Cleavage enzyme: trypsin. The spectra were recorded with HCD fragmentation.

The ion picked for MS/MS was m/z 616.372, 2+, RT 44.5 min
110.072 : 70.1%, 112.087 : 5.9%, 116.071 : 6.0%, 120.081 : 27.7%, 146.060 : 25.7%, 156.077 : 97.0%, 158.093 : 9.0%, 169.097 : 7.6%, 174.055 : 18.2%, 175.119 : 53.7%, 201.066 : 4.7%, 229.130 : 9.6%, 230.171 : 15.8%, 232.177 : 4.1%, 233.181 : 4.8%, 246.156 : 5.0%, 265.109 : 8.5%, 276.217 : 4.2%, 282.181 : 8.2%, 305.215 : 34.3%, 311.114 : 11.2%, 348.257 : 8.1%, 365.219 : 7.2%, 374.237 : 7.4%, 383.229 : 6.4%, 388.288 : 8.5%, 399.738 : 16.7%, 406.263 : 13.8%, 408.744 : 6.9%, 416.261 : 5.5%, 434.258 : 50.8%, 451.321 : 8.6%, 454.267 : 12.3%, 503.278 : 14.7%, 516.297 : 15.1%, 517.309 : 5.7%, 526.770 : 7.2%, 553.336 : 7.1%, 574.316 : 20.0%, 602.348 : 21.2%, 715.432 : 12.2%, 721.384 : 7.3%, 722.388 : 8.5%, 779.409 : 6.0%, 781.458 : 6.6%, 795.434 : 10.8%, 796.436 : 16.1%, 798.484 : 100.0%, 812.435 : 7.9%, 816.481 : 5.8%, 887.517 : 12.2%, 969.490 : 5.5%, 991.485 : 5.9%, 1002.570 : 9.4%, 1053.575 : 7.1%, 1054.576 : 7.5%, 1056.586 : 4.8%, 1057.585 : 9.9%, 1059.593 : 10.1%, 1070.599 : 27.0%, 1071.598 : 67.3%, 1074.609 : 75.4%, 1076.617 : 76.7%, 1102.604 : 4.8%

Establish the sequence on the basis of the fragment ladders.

From precursor m/z 616.372 and charge 2+, the neutral mass comes to 1230.729 Da.

y series, C-terminal end first, starting from the mass of water plus a proton (19.018):
y1 175.119: +156.101 = R
y2 246.156: +71.037 = A
y4 416.261: +170.105 = possibly A + V, or G + L/I
y5 517.309: +101.048 = T
y? 798.484: +281.175 = a stretch that the mass alone does not identify
The whole peptide (MH+) lies 433.25 above the last y ion, matching E with the terminal +304.21

The b ions, taken from the N-terminus, build up from a proton (1.007):
b1 434.258: +433.251 = E with the terminal +304.21
b3 602.348: +168.090 = possibly A + P
b4 715.432: +113.084 = L/I
b5 816.481: +101.049 = T
b6 887.517: +71.036 = A
Interval from the last b ion to the full peptide (MH+ less H2O): 326.21 = a stretch that the mass alone does not identify

Between the cleavages of b 887.517 and y 246.156, by the precursor mass: 99.07 = V

That gives (+304.21)-E[gap 168.090]LTAVAR; these steps do not settle the rest. I and L are not distinguished.

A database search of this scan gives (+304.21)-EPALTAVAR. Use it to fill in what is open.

168.090 = PA (calculated 168.090)
Calculated mass 1230.726 Da; observed 1230.729 Da.

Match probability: 99%
Fragment ions: 175.12: y1, 246.16: y2, 416.26: y4, 517.31: y5, 798.48: y8, 434.26: b1, 602.35: b3, 715.43: b4, 816.48: b5, 887.52: b6, 158.09: y1-NH3, 229.13: y2-NH3, 781.46: y8-NH3, 406.26: a1, 282.18: int PAL, 383.23: int PALT, 454.27: int PALTA, 553.34: int PALTAV, 112.09: imm(R-NH3), 305.22: tag ion